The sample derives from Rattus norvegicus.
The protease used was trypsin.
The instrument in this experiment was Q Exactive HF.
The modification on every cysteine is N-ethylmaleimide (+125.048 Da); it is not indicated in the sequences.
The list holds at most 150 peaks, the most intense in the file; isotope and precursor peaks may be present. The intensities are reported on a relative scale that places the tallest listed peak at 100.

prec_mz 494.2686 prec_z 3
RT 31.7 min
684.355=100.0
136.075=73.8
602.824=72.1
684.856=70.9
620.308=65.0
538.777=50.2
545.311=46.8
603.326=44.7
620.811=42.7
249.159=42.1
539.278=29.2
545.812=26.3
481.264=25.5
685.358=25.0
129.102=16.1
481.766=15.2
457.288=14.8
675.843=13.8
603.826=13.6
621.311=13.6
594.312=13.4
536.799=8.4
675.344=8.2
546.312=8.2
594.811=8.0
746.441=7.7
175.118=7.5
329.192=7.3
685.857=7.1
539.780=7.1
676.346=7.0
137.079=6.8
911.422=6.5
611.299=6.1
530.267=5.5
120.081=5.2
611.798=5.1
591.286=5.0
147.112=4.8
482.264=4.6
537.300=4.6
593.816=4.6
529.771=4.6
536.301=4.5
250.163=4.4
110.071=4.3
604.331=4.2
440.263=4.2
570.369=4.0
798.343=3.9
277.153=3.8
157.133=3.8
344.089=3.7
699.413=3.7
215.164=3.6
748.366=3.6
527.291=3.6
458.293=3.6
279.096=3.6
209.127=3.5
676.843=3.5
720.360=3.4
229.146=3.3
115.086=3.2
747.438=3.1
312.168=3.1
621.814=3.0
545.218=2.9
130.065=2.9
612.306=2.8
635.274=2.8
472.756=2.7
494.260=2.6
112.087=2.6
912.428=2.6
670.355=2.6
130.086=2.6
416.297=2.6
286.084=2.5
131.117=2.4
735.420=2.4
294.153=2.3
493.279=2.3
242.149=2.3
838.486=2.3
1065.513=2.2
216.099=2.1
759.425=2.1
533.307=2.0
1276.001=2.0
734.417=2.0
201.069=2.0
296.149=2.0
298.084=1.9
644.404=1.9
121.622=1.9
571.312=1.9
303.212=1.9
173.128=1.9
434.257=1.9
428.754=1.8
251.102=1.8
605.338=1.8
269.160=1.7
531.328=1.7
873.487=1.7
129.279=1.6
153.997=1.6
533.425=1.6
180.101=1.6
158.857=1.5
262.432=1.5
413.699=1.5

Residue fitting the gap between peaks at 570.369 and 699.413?
gap=129.044; residue=glutamate (E); residue mass=129.043

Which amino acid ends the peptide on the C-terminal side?
Lysine [K].

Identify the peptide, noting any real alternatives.
1. IYDSFRELPGRK: 99%

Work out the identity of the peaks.
y(11)++ 684.355; imm. Y 136.075; y(10)++ 602.824; y(11)++ iso1 684.856; y(9)++ 545.311; y(10)++ iso1 603.326; a(2) 249.159; y(9)++ iso1 545.812; y(11)++ iso2 685.358; y(1)-H2O 129.102; y(4) 457.288; y(11)-NH3++ 675.843; y(10)++ iso2 603.826; y(10)-NH3++ 594.312; y(9)-NH3++ 536.799; y(11)-H2O++ 675.344; y(9)++ iso2 546.312; y(10)-NH3++ iso1 594.811; y(11)++ iso3 685.857; y(11)-NH3++ iso1 676.346; imm. Y iso1 137.079; b(7) 911.422; imm. F 120.081; y(1) 147.112; y(9)-NH3++ iso1 537.300; y(10)-H2O++ 593.816; y(9)-H2O++ 536.301; a(2) iso1 250.163; y(10)++ iso3 604.331; y(4)-NH3 440.263; y(5) 570.369; b(2) 277.153; y(6) 699.413; y(4) iso1 458.293; internal YD 279.096; y(11)-NH3++ iso2 676.843; y(4)++ 229.146; imm. R-NH3 112.087; b(7) iso1 912.428; y(1)-NH3 130.086; y(7)-NH3 838.486; y(2) 303.212; internal YD-CO 251.102

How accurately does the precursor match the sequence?
The mass error is +0.4 ppm, as the calculated m/z is 494.2684.

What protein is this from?
NADH dehydrogenase [ubiquinone] 1 alpha subcomplex subunit 10, mitochondrial (Ndufa10, Q561S0), residues 327 to 338; it is shared, with other genes numbering 1.

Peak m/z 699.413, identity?
Peak at m/z 699.413, assigned y(6): the last 6 residues (ELPGRK), charge 1+.

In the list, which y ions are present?
y1, y2, y4, y5, y6, y9, y10 and y11.